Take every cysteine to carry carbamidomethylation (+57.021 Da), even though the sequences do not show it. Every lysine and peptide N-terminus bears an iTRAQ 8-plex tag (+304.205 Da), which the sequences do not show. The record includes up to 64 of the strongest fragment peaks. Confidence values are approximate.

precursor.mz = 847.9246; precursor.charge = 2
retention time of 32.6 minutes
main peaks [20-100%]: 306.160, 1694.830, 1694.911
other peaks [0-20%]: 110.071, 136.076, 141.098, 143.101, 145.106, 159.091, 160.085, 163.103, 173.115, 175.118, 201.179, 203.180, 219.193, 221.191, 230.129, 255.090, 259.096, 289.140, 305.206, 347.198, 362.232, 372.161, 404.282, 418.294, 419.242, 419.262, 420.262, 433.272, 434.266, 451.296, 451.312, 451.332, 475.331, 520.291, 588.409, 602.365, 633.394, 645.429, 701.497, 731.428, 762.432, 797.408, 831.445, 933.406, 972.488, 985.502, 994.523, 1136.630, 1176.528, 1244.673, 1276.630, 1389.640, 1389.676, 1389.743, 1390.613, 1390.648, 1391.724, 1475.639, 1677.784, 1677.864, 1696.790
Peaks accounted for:
175.118 → y_1
306.160 → y_2
933.406 → y_7
419.262 → b_1
633.394 → b_3
762.432 → b_4
1389.676 → b_9
831.445 → b_5-H2O
994.523 → b_6-H2O
1694.830 → precursor
136.076 → imm. Y
Top hit: NTLESYVYDMR
Estimated probability: 99%
Modifications: only the fixed ones
Formula: C67[13C]7H115N18[15N]O24S
Calculated mass: 1693.8288 Da
Precursor error: +3.4 ppm
Matched intensity: 45%
Backbone bonds with an ion: 5 of 10
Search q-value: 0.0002

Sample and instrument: Taxonomy: Arachis hypogaea. Sample conditions: run type: fraction series; material: shell; extract: high-pH reversed-phase peptide fraction; itraq channels: mixed treatment conditions. Digestion was done with trypsin. MS used: TripleTOF 5600.